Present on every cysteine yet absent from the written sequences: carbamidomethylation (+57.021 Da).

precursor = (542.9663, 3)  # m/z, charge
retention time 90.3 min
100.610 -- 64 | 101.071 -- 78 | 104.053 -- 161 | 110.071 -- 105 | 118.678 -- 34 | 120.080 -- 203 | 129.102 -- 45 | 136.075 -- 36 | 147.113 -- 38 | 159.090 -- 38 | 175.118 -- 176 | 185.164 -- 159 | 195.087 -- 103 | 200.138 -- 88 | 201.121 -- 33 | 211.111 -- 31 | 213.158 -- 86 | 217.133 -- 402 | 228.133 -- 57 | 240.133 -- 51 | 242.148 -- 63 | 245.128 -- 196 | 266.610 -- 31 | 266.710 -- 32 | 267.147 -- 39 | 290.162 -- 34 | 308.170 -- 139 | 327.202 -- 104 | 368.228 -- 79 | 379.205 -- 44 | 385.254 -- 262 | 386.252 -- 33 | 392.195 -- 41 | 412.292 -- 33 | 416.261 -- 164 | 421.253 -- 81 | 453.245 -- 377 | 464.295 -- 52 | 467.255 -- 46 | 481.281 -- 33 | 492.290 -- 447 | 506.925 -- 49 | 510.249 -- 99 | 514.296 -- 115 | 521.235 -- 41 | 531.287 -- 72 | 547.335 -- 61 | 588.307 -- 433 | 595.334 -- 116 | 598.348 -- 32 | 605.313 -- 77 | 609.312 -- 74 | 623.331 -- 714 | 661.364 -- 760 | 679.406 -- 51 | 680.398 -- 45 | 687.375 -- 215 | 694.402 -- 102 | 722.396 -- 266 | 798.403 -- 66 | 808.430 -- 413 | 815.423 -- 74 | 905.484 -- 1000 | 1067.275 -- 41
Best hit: HGIIAMVPFFEPIR
Confidence: very high
Other candidates: none
Modifications: none; Bond coverage: 11 of 13; Observed mass: 1625.877 Da; Order taken from the database: H1-G2, P12-I13
Annotation: 104.053 [Imm-M], 110.071 [Imm-H], 120.080 [Imm-F], 175.118 [y1], 195.087 [b2], 217.133 [int(PF-CO)], 245.128 [int(PF)], 290.162 [b3-H2O], 308.170 [b3], 368.228 [y3-NH3], 385.254 [y3], 392.195 [int(PFF)], 421.253 [b4], 453.245 [y7^2], 464.295 [a5], 492.290 [b5], 514.296 [y4], 521.235 [int(PFFE)], 595.334 [a6], 623.331 [b6], 661.364 [y5], 694.402 [a7], 722.396 [b7], 808.430 [y6], 905.484 [y7]
Likely co-fragmented peptide: IVNIGTVLQVGDGIAR/3 at m/z 542.32, with 213.158 [b2], 327.202 [b3], 416.261 [y4], 531.287 [y5], 588.307 [y6], 687.375 [y7]

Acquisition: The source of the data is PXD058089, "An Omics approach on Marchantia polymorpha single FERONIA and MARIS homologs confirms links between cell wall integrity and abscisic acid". Species: Marchantia polymorpha. Experimental condition: run type: fraction series; material: thallus with rhizoids; pooled conditions: Tak-1, Tak-2, Mpfer-1, Mpmri-1; extract: strong cation exchange fractionation; fraction: SCX fraction 8. Protease for the digest: trypsin. Mass spectrometer Q Exactive Plus, fragmentation HCD.